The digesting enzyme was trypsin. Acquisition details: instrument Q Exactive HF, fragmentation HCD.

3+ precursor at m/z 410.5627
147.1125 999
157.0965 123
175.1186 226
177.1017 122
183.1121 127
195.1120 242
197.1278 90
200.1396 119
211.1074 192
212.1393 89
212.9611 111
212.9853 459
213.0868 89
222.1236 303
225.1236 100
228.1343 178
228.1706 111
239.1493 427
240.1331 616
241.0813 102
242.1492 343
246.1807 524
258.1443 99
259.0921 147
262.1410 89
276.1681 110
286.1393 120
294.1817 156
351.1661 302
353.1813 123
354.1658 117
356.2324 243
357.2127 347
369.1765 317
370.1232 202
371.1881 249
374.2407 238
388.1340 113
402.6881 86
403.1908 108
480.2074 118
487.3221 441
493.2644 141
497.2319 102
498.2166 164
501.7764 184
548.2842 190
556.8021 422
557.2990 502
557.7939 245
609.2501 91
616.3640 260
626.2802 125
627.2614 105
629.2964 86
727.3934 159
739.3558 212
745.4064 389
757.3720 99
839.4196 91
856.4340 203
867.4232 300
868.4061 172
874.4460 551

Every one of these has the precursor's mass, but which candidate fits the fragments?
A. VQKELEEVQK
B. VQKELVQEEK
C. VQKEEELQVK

Candidate C.

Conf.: near certain, 99%
Peak identities:
ion	m/z
y1	147.1125
y2	246.1807
y3	374.2407
y4	487.3221
y5	616.3640
y6	745.4064
y7	874.4460
y8^2+	501.7764
b2	228.1343
b3	356.2324
b7	856.4340
y2-H2O	228.1706
y3-NH3	357.2127
y6-H2O	727.3934
y8-NH3^2+	493.2644
y9-H2O^2+	556.8021
b2-NH3	211.1074
b7-NH3	839.4196
a2	200.1396
internal KE-H2O	240.1331
internal EE-H2O	241.0813
internal LQ	242.1492
internal KE	258.1443
internal EE	259.0921
internal EEE-H2O	370.1232
internal EEE	388.1340
y9-H2O^2+ isotope	557.2990